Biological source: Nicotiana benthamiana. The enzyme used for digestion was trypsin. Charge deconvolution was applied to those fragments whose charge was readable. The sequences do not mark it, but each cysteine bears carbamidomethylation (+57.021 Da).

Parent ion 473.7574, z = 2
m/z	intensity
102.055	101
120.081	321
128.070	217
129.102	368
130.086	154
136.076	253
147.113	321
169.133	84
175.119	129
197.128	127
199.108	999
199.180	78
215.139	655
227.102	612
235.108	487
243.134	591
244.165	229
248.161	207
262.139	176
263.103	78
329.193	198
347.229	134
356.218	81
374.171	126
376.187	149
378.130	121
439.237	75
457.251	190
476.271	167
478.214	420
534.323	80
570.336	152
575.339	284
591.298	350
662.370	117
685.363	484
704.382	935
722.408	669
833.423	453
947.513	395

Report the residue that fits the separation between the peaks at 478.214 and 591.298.
A gap of 113.084 fits leucine or isoleucine (L/I), residue mass 113.084.

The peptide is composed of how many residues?
Residues: 8.

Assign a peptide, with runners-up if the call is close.
LELLSEDK (prob. 0.99)

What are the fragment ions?
| m/z | ion |
|---|---|
| 102.055 | imm(E) |
| 129.102 | y1-H2O |
| 130.086 | y1-NH3 |
| 147.113 | y1 |
| 215.139 | a2 |
| 243.134 | b2 |
| 262.139 | y2 |
| 356.218 | b3 |
| 478.214 | y4 |
| 591.298 | y5 |
| 704.382 | y6 |
| 833.423 | y7 |